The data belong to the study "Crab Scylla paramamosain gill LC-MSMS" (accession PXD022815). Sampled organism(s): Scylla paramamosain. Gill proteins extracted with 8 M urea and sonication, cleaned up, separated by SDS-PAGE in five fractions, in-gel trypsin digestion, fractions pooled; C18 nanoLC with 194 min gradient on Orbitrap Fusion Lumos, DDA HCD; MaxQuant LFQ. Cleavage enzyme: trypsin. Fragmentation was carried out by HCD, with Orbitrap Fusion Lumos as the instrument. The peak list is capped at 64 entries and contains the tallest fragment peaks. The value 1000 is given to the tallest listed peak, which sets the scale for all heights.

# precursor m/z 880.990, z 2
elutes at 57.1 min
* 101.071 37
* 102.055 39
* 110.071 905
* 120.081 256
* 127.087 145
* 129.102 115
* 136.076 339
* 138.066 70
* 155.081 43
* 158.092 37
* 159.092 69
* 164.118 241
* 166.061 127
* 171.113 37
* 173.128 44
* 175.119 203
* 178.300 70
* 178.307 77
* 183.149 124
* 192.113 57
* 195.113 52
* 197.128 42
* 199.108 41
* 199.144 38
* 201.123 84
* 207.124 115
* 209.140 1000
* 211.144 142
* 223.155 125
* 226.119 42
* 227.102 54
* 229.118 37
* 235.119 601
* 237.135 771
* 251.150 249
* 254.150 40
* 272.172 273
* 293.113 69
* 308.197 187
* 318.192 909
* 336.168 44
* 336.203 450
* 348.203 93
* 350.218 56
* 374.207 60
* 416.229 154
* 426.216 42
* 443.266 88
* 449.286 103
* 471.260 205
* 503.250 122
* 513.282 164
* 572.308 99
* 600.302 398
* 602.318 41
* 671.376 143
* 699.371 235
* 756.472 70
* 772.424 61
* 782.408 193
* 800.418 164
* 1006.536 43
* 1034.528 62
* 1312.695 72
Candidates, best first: {"HVVLPPLYEVTPHLF": "50%"}
Fragment assignments:
* 101.071 37 [?]
* 102.055 39 [E immonium]
* 110.071 905 [H immonium]
* 120.081 256 [F immonium]
* 127.087 145 [?]
* 129.102 115 [?]
* 136.076 339 [Y immonium]
* 138.066 70 [?]
* 155.081 43 [?]
* 158.092 37 [?]
* 159.092 69 [?]
* 164.118 241 [?]
* 166.061 127 [?]
* 171.113 37 [int TP-CO]
* 173.128 44 [int VT-CO]
* 175.119 203 [?]
* 178.300 70 [?]
* 178.307 77 [?]
* 183.149 124 [int LP-CO]
* 192.113 57 [?]
* 195.113 52 [int PP]
* 197.128 42 [?]
* 199.108 41 [int TP]
* 199.144 38 [int VV]
* 201.123 84 [int VT]
* 207.124 115 [int PH-CO]
* 209.140 1000 [a2]
* 211.144 142 [int LP]
* 223.155 125 [int HL-CO]
* 226.119 42 [?]
* 227.102 54 [?]
* 229.118 37 [int EV]
* 235.119 601 [int PH]
* 237.135 771 [b2]
* 251.150 249 [int HL]
* 254.150 40 [?]
* 272.172 273 [?]
* 293.113 69 [int YE]
* 308.197 187 [int LPP]
* 318.192 909 [b3-H2O]
* 336.168 44 [int TPH]
* 336.203 450 [b3]
* 348.203 93 [int PHL]
* 350.218 56 [?]
* 374.207 60 [int PLY]
* 416.229 154 [y3]
* 426.216 42 [?]
* 443.266 88 [?]
* 449.286 103 [b4]
* 471.260 205 [int PPLY]
* 503.250 122 [y8^2+]
* 513.282 164 [y4]
* 572.308 99 [?]
* 600.302 398 [int PPLYE]
* 602.318 41 [int PLYEV]
* 671.376 143 [?]
* 699.371 235 [int PPLYEV]
* 756.472 70 [b7]
* 772.424 61 [?]
* 782.408 193 [?]
* 800.418 164 [?]
* 1006.536 43 [?]
* 1034.528 62 [?]
* 1312.695 72 [y11]